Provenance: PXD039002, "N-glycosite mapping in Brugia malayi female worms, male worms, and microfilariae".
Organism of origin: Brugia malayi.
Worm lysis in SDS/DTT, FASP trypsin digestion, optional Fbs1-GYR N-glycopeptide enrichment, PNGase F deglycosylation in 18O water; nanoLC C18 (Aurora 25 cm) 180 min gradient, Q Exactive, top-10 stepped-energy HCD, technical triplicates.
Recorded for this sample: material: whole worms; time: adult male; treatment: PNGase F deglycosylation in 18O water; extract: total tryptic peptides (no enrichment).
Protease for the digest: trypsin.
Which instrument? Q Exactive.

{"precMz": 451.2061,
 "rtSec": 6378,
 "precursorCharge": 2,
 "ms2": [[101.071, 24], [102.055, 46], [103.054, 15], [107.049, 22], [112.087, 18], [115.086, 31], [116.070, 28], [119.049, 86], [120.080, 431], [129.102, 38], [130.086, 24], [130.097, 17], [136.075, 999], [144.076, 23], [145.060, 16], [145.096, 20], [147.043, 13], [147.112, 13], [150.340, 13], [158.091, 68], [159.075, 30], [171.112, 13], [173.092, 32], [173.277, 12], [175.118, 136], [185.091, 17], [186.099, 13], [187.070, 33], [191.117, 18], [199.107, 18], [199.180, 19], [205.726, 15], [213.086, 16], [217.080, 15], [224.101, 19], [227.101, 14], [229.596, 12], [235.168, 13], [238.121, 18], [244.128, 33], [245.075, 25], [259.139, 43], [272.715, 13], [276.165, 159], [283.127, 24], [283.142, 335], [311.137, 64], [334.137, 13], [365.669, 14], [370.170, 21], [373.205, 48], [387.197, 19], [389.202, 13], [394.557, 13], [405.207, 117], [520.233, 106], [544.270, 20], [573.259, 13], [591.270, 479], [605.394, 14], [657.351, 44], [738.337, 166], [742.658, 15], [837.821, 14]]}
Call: YFADETR, probability 99%
Elemental formula: C40H56N10O14
Calculated mass: 900.3977 Da
Precursor mass error: -0.1 ppm
Bonds covered: 6 of 6
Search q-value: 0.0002
Taxon: Brugia malayi
Order taken from the database: none
Identified fragments: 175.118 = y1 | 276.165 = y2 | 405.207 = y3 | 520.233 = y4 | 591.270 = y5 | 738.337 = y6 | 311.137 = b2 | 158.091 = y1-NH3 | 259.139 = y2-NH3 | 387.197 = y3-H2O | 573.259 = y5-H2O | 283.142 = a2 | 159.075 = internal AD-CO | 187.070 = internal AD | 217.080 = internal DE-CO | 245.075 = internal DE | 334.137 = internal FAD | 102.055 = imm. E | 112.087 = imm. R-NH3 | 120.080 = imm. F | 136.075 = imm. Y